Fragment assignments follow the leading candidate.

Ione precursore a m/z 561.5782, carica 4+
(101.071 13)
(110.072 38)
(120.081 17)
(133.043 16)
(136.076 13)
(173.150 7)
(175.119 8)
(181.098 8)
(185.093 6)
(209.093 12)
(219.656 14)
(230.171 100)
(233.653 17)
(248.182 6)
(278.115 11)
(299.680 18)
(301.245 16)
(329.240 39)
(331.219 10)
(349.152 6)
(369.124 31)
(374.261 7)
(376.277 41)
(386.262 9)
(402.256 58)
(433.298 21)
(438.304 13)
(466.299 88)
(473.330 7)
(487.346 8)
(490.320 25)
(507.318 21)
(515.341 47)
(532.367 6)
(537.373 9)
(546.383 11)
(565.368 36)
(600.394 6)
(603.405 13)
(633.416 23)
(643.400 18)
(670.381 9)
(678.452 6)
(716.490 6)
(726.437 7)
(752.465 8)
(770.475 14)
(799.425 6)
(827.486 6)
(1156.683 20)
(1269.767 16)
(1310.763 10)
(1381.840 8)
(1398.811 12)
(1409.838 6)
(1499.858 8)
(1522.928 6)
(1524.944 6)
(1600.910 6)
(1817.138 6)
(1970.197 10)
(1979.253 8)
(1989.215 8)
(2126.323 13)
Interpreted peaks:
376.277 y1 +K[+229.1629]
507.318 y2 +M
670.381 y3 +Y
799.425 y4 +E
1156.683 y5 +K[+229.1629]
1269.767 y6 +I
1398.811 y7 +E
1499.858 y8 +T
1600.910 y9 +T
331.219 b1 +[+229.1629]-T
402.256 b2 +A
515.341 b3 +I
643.400 b4 +Q
726.437 b5-H2O
827.486 b6-H2O
374.261 a2
487.346 a3
600.394 internal EIK[+229.1629]
101.071 imm. Q
136.076 imm. Y
230.171 cleaved tag
Peptide matches:
1. [+229.1629]-TAIQTTEIK[+229.1629]EYMK[+229.1629]: very high, 99%
Theoretical neutral mass: 2242.2851 Da | Matched intensity: 40% | Bond coverage: 12 of 12 | Source protein: Utrophin (UTRN, P46939) | Protein's organism: Homo sapiens | Observed mass: 2242.284 Da | Stretches of unproven order: none

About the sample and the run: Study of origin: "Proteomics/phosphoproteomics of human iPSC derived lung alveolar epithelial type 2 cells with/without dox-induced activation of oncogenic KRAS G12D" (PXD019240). This sample is of Homo sapiens origin. Sample details: strain: iPSC line with NKX2-1 GFP and SFTPC tdTomato reporters; material: iPSC-derived alveolar epithelial type 2 cells; genotype: doxycycline-inducible KRAS G12D in AAVS1; extract: whole proteome; tmt mix: doxycycline vs vehicle. Digestion was done with trypsin. Spectra were acquired on Q Exactive HF-X. Note that fragments of known charge are reported as if singly charged.